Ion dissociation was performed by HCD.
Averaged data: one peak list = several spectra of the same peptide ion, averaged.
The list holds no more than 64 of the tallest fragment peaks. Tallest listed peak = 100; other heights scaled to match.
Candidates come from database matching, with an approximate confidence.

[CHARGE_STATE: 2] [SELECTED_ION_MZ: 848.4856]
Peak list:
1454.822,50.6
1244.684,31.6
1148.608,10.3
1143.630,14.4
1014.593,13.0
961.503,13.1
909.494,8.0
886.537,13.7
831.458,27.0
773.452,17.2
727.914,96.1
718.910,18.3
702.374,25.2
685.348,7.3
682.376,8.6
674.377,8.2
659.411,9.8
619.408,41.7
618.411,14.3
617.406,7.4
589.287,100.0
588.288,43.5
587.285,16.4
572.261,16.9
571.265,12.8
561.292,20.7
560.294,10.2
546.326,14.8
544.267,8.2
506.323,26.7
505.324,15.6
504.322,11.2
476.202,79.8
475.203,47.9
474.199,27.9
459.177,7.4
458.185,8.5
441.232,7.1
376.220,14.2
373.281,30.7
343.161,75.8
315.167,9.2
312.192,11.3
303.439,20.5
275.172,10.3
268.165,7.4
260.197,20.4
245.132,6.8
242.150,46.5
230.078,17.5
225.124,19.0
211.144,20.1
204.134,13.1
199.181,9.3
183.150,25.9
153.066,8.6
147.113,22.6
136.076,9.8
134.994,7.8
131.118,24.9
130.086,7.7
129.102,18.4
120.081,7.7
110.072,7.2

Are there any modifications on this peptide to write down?
No modification to report.

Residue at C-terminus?
The residue is lysine (K).

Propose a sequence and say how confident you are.
IQPLTEQLNLGLTAGK
Posterior probability: 99%

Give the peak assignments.
y1-H2O: 129.102
y1-NH3: 130.086
y1: 147.113
y2: 204.134
b2-NH3: 225.124
b2: 242.150
y3: 275.172
internal-PLT: 312.192
y4: 376.220
internal-PLTE: 441.232
y6: 546.326
y7: 659.411
b6: 682.376
y14-H2O(2+): 718.910
y14(2+): 727.914
y8: 773.452
y9: 886.537
y10: 1014.593
y11: 1143.630
y12: 1244.684
y14: 1454.822

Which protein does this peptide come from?
Outer membrane protein YaiO (yaiO, Q47534), residues 219 to 234.

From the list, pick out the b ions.
b2 and b6.

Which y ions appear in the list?
y1, y2, y3, y4, y6, y7, y8, y9, y10, y11, y12 and y14.

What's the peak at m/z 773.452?
The ion y8 gives the peak at m/z 773.452; it corresponds to the last 8 residues (NLGLTAGK), charge 1+.